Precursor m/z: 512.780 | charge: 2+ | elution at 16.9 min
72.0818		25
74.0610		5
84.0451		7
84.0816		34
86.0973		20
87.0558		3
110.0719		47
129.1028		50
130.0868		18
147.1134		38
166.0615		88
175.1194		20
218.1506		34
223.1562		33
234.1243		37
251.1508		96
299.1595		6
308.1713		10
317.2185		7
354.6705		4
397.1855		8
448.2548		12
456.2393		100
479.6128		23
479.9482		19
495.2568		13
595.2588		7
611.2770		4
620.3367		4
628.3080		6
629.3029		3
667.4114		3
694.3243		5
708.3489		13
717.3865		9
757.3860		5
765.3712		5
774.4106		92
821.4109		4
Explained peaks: y(1) 147.11, y(2) 218.15, y(3) 317.22, y(7) 717.39, y(8) 774.41, y(9)²⁺ 456.24, b(2) 251.15, b(3) 308.17, b(7) 708.35, b(7)²⁺ 354.67, y(1)-H2O 129.10, y(1)-NH3 130.09, y(8)-NH3 757.39, a(2) 223.16, immonium V 72.08, immonium T 74.06, immonium Q-NH3 84.05, immonium K-NH3 84.08, immonium L/I 86.10, immonium N 87.06, immonium H 110.07
Ranking:
1. IHGGTNQVAK, 99%
Calculated monoisotopic mass: 1023.5461 Da | Matched intensity: 71% | Backbone bonds with an ion: 6 of 9 | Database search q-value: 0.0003 | From protein: Transcriptional-regulating factor 1 (Trerf1, Q8BXJ2) | Location: 1042-1051 | Protein's organism: Mus musculus

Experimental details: The specimen is from Mus musculus. Peptides were generated by digestion with trypsin. Fragmentation was carried out by HCD, with Q Exactive HF-X as the instrument.